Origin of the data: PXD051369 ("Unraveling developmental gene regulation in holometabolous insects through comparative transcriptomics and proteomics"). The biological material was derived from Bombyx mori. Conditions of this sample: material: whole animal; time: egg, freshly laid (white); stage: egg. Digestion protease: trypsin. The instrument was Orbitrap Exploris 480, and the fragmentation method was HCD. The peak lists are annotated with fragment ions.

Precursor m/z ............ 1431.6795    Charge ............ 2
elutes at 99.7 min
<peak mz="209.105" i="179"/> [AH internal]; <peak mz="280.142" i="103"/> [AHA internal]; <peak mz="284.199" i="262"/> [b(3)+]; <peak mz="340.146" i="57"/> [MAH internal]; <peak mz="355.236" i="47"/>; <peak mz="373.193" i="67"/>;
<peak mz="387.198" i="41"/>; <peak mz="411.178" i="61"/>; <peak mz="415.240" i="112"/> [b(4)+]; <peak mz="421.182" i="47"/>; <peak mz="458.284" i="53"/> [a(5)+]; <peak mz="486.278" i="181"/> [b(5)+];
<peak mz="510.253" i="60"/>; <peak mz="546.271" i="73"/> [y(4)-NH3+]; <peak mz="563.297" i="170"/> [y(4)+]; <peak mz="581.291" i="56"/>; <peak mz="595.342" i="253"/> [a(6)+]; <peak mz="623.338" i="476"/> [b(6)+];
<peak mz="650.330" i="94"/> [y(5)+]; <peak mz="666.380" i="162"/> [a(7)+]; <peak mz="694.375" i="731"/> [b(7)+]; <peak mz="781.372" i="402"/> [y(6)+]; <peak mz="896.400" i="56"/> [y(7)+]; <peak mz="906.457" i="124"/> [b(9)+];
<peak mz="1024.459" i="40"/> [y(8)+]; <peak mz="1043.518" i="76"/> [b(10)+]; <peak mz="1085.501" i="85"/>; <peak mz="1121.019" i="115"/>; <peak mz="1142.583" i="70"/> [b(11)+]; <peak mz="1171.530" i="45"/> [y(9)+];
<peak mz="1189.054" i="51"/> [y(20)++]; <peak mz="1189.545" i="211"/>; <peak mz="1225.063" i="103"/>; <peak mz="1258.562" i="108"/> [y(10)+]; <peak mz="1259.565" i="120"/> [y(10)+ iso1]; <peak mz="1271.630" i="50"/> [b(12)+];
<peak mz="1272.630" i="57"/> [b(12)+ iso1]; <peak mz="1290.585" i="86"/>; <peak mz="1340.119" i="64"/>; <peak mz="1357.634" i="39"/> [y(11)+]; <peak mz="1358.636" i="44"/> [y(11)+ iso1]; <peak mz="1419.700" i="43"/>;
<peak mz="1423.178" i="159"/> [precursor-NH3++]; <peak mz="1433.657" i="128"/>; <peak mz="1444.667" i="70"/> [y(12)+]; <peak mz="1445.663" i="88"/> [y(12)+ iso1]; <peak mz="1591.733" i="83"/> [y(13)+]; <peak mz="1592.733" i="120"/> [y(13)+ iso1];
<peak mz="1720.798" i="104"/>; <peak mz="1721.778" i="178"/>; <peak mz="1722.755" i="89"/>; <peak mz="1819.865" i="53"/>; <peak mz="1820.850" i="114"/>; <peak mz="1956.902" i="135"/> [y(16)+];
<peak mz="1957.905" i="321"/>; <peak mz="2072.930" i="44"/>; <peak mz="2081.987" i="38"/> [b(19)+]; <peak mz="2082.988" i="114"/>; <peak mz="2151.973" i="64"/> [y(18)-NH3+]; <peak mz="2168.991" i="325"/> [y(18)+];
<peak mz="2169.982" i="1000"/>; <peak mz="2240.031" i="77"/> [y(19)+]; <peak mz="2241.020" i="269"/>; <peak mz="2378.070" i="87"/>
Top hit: AIVMAHAPDHVEFSVSFQDMSPQYR (very high, 99%)
Mods: none | Theoretical neutral mass: 2861.3265 Da | Error: +6.3 ppm | Intensity explained: 60% | Observed mass: 2861.344 Da